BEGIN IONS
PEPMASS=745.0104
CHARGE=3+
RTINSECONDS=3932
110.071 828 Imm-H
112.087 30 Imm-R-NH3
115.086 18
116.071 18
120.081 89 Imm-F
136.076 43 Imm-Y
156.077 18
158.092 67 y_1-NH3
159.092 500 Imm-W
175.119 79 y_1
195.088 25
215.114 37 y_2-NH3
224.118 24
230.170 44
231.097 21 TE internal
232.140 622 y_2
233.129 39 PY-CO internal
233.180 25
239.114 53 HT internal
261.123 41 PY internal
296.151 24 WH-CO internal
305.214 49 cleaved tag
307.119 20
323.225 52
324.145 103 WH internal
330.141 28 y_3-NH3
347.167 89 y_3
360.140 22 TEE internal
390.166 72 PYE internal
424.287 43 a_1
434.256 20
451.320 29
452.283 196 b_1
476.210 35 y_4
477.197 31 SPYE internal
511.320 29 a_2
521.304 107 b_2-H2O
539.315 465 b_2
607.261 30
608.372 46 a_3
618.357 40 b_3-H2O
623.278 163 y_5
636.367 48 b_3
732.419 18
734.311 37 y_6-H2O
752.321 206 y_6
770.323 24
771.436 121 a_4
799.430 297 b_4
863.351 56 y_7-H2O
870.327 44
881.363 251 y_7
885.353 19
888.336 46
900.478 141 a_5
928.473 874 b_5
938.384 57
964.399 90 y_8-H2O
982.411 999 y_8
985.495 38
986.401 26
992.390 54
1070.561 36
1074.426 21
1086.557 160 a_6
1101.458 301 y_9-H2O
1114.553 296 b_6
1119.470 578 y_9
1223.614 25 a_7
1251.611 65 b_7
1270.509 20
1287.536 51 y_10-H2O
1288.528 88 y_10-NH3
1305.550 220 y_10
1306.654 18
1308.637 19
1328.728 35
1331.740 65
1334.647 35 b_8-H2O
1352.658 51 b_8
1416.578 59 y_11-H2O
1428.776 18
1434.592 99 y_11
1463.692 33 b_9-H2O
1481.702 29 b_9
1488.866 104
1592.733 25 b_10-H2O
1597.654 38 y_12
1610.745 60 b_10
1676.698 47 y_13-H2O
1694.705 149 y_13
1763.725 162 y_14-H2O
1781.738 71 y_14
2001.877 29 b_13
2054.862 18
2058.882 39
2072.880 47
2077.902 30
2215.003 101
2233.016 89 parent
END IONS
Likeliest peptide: [+304.2071]-FSPYEWHTEEFEDGR (confidence 99%)
Elemental formula: C96[13C]7H138N22[15N]2O32
Error: +0.4 ppm
Matched intensity: 89%
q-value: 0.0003
Species: Rattus norvegicus
Order not fixed by the main ion series: none

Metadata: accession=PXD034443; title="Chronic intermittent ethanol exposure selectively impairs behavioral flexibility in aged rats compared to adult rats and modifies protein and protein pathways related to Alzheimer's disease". The sample derives from Rattus norvegicus. Recorded for this sample: material: hippocampus; time: young adult (8 weeks old at start); tmt mix: ethanol gavage and water gavage rats; fraction: 18. Enzymatic digestion was performed using trypsin. The spectra were recorded on Q Exactive HF.